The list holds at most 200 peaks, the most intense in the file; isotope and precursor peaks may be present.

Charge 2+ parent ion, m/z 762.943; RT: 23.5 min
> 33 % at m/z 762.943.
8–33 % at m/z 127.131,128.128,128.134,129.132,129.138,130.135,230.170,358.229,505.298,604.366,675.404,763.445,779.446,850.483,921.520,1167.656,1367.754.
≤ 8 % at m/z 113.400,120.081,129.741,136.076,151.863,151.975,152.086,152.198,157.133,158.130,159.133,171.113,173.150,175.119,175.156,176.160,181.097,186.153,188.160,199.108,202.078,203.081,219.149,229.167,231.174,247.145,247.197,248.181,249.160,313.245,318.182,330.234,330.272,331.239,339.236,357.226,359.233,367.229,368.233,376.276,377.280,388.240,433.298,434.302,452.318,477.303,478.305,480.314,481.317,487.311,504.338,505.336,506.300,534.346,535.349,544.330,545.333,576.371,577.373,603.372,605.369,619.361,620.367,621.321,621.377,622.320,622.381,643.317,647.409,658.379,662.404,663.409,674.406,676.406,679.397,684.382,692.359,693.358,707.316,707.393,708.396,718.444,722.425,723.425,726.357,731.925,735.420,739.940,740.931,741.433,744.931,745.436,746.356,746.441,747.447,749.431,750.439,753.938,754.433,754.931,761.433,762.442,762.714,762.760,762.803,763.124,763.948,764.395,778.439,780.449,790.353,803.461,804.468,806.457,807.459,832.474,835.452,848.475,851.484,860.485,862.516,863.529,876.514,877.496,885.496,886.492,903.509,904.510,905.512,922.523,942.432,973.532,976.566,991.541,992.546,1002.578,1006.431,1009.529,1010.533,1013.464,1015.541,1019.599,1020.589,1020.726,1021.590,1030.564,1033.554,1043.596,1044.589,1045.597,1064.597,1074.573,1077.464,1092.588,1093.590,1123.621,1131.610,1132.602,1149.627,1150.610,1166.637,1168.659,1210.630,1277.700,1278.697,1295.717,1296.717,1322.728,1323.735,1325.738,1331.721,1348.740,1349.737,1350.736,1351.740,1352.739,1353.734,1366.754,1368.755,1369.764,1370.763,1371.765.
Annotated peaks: 120.08 = immonium F | 127.13 = reporter | 128.13 = reporter | 128.13 = reporter | 129.13 = reporter | 129.14 = reporter | 130.14 = reporter | 171.11 = int(VA) | 219.15 = int(FV-28) | 230.17 = whole tag | 231.17 = whole tag isotope | 247.15 = int(FV) | 318.18 = int(FVA) | 330.23 = a1 | 331.24 = a1 isotope | 358.23 = b1 | 359.23 = b1 isotope | 376.28 = y1 | 377.28 = y1 isotope | 433.30 = y2 | 434.30 = y2 isotope | 477.30 = a2 | 478.31 = a2 isotope | 505.30 = b2 | 506.30 = b2 isotope | 534.35 = y3 | 535.35 = y3 isotope | 576.37 = a3 | 577.37 = a3 isotope | 603.37 = y4-18 | 604.37 = b3 | 605.37 = b3 isotope | 621.38 = y4 | 622.38 = y4 isotope | 647.41 = a4 | 658.38 = b4-17 | 675.40 = b4 | 676.41 = b4 isotope | 718.44 = a5 | 722.43 = y5 | 723.43 = y5 isotope | 746.44 = b5 | 747.45 = b5 isotope | 753.94 = prec-18^2 | 754.43 = prec-17^2 | 754.93 = prec-17^2 isotope | 762.94 = prec^2 | 763.45 = prec^2 isotope | 763.95 = prec^2 2nd isotope | 779.45 = y6 | 780.45 = y6 isotope | 803.46 = b6 | 804.47 = b6 isotope | 832.47 = y7-18 | 850.48 = y7 | 851.48 = y7 isotope | 876.51 = a7 | 886.49 = b7-18 | 903.51 = y8-18 | 904.51 = b7 | 905.51 = b7 isotope | 921.52 = y8 | 922.52 = y8 isotope | 973.53 = b8-18 | 991.54 = b8 | 992.55 = b8 isotope | 1002.58 = y9-18 | 1020.59 = y9 | 1021.59 = y9 isotope | 1064.60 = a9 | 1074.57 = b9-18 | 1092.59 = b9 | 1093.59 = b9 isotope | 1131.61 = b10-18 | 1167.66 = y10 | 1168.66 = y10 isotope
Top candidate: (tmt)-QFVAAGTSTGK(tmt)
Conf.: very high, 99%
Not ruled out: none found
Modifications: a TMT 6/10/11-plex tag on the N-terminus and a TMT 6/10/11-plex tag on K11 | Formula: C62[13C]8H115N15[15N]2O20 | Calculated mass: 1523.8713 Da | Cleavages seen: 10 of 10 | Protein: Uncharacterized protein (EU348_05815, A0A411DK34) | Measured neutral mass: 1523.871 Da

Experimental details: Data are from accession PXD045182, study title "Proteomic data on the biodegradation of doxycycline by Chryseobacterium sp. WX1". The sample analysed here came from Chryseobacterium sp. P567. Sample conditions: strain: WX1; material: cells; time: 24 h; medium: doxycycline degradation medium. Digestion was done with trypsin. The mass spectrometer used was Orbitrap Exploris 480, with HCD as the fragmentation method.